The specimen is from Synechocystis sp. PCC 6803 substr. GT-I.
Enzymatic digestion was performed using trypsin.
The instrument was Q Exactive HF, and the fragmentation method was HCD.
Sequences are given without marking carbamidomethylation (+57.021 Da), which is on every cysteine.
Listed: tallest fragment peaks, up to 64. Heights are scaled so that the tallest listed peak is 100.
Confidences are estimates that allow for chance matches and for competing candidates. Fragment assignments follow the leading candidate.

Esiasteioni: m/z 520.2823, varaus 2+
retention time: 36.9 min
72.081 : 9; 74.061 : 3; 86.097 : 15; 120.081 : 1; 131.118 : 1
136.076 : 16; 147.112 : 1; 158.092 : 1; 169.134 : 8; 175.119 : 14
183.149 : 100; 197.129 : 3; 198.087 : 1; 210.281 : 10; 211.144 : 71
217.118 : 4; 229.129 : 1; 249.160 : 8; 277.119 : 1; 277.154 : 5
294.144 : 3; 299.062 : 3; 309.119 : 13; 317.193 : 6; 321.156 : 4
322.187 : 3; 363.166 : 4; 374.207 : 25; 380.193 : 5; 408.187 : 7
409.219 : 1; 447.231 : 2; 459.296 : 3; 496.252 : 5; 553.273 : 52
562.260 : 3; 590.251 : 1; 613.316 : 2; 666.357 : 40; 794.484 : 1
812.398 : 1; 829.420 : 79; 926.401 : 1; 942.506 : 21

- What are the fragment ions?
  m/z 175.119: y1
m/z 409.219: y3
m/z 496.252: y4
m/z 553.273: y5
m/z 666.357: y6
m/z 829.420: y7
m/z 942.506: y8
m/z 211.144: b2
m/z 374.207: b3
m/z 158.092: y1-NH3
m/z 321.156: y2-NH3
m/z 812.398: y7-NH3
m/z 183.149: a2
m/z 249.160: int. LY-CO
m/z 277.154: int. LY
m/z 86.097: imm L/I
m/z 136.076: imm Y

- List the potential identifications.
  PLYLGSAYR
ID confidence: confident, 99%

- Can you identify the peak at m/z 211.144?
  m/z 211.144 is b2: the first 2 residues (PL), charge 1+.

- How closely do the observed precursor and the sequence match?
  The calculated m/z is 520.2822, so the error is +0.2 ppm.